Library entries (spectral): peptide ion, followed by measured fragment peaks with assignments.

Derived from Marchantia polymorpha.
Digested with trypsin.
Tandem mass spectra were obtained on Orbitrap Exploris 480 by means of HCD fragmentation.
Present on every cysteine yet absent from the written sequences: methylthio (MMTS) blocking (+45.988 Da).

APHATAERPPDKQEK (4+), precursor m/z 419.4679
MZ=129.102|INT=85 = y1-H2O
MZ=130.086|INT=32 = y1-NH3
MZ=141.102|INT=44 = a2
MZ=145.097|INT=16
MZ=147.113|INT=45 = y1
MZ=166.061|INT=24
MZ=169.097|INT=27 = b2
MZ=181.108|INT=38 = int(HA-CO)
MZ=207.124|INT=30 = int(PH-CO)
MZ=209.103|INT=65 = int(HA)
MZ=235.118|INT=100 = int(PH)
MZ=240.134|INT=21
MZ=258.145|INT=33 = y2-H2O
MZ=266.658|INT=16 = y4 2+
MZ=288.145|INT=20 = b3-H2O
MZ=306.155|INT=19 = b3
MZ=333.669|INT=17
MZ=377.447|INT=58 = y13 4+
MZ=377.698|INT=50 = y13 4+ isotope
MZ=382.195|INT=23
MZ=386.202|INT=21 = y3-H2O
MZ=387.185|INT=24 = y3-NH3
MZ=401.711|INT=31 = y14 4+
MZ=401.959|INT=23 = y14 4+ isotope
MZ=402.227|INT=33
MZ=488.235|INT=31
MZ=496.920|INT=30
MZ=502.926|INT=80 = y13 3+
MZ=529.274|INT=18
MZ=532.308|INT=15 = y4
MZ=535.275|INT=24 = y14 3+
MZ=563.795|INT=31 = y9 2+
MZ=576.781|INT=16
MZ=599.313|INT=68 = y10 2+
MZ=649.837|INT=60 = y11 2+
MZ=685.356|INT=83 = y12 2+
MZ=767.365|INT=19
MZ=838.407|INT=27
MZ=841.441|INT=16 = y7
MZ=895.461|INT=16
Conf.: 0.99

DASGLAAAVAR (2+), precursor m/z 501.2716
MZ=120.081|INT=14
MZ=129.102|INT=8
MZ=130.086|INT=4
MZ=131.070|INT=5
MZ=136.075|INT=17
MZ=141.066|INT=6
MZ=147.112|INT=5
MZ=159.076|INT=53 = a2
MZ=171.113|INT=4 = int(GL)
MZ=175.119|INT=16 = y1
MZ=187.071|INT=40 = b2
MZ=197.128|INT=5
MZ=215.139|INT=12
MZ=218.150|INT=5
MZ=226.082|INT=5
MZ=229.129|INT=6 = y2-NH3
MZ=242.150|INT=4 = int(GLA)
MZ=243.134|INT=4
MZ=246.155|INT=8 = y2
MZ=249.159|INT=5
MZ=255.133|INT=6
MZ=256.092|INT=7 = b3-H2O
MZ=258.144|INT=10 = int(SGL)
MZ=274.103|INT=5 = b3
MZ=313.114|INT=20 = b4-H2O
MZ=313.186|INT=4 = int(GLAA)
MZ=329.181|INT=5 = int(ASGL)
MZ=331.124|INT=8 = b4
MZ=345.224|INT=7 = y3
MZ=416.214|INT=5 = a5
MZ=416.261|INT=20 = y4
MZ=444.207|INT=4 = b5
MZ=487.298|INT=46 = y5
MZ=533.256|INT=10
MZ=558.335|INT=100 = y6
MZ=646.340|INT=12
MZ=671.419|INT=18 = y7
MZ=728.440|INT=39 = y8
MZ=759.425|INT=6
MZ=815.472|INT=43 = y9
Conf.: 0.99

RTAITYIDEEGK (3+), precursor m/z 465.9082
MZ=120.080|INT=7
MZ=129.102|INT=19 = y1-H2O
MZ=130.086|INT=10 = y1-NH3
MZ=131.070|INT=8
MZ=136.075|INT=100 = immonium Y
MZ=147.112|INT=15 = y1
MZ=157.133|INT=7
MZ=159.112|INT=14
MZ=204.134|INT=9 = y2
MZ=212.102|INT=6
MZ=225.098|INT=6
MZ=226.118|INT=5
MZ=243.108|INT=6
MZ=251.102|INT=5
MZ=275.125|INT=6
MZ=315.165|INT=6 = y3-H2O
MZ=322.187|INT=7
MZ=329.194|INT=8 = b3
MZ=388.161|INT=6
MZ=406.171|INT=7
MZ=414.281|INT=7 = a4
MZ=442.276|INT=13 = b4
MZ=487.197|INT=6
MZ=525.313|INT=12 = b5-H2O
MZ=539.245|INT=8
MZ=542.234|INT=5
MZ=543.323|INT=14 = b5
MZ=558.300|INT=5
MZ=577.245|INT=21 = y5
MZ=635.268|INT=7
MZ=652.329|INT=9
MZ=657.355|INT=22
MZ=678.392|INT=11 = a6
MZ=690.328|INT=10 = y6
MZ=706.387|INT=11 = b6
MZ=709.305|INT=9
MZ=744.426|INT=6
MZ=767.356|INT=7
MZ=783.342|INT=10
MZ=794.412|INT=9
Conf.: 0.99